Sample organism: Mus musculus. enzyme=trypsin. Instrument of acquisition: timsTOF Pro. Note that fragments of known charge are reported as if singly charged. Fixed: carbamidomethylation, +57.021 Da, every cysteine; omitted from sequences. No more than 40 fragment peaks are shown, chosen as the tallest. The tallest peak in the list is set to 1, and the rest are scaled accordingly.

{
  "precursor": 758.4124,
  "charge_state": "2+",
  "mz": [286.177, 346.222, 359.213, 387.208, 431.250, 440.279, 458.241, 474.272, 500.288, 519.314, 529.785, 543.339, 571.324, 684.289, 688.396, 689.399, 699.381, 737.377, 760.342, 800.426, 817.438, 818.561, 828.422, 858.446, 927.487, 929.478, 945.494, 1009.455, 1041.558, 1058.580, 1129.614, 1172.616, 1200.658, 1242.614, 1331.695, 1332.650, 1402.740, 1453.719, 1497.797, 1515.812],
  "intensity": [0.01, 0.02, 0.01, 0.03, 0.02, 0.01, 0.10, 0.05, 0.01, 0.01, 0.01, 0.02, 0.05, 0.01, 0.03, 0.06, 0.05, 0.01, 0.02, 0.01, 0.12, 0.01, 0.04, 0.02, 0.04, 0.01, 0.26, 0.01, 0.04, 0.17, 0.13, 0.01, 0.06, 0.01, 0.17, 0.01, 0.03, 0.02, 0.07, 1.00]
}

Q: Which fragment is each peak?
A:
474.272: y4
688.396: y5
817.438: y6
945.494: y7
1058.580: y8
529.785: y8^2+
1129.614: y9
1200.658: y10
1331.695: y11
1402.740: y12
387.208: b4
458.241: b5
571.324: b6
699.381: b7
828.422: b8
927.487: y7-H2O
1041.558: y8-NH3
800.426: a8
1515.812: prec

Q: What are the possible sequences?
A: LAMAALQEK(hib)EAVR
Match confidence: high, 90%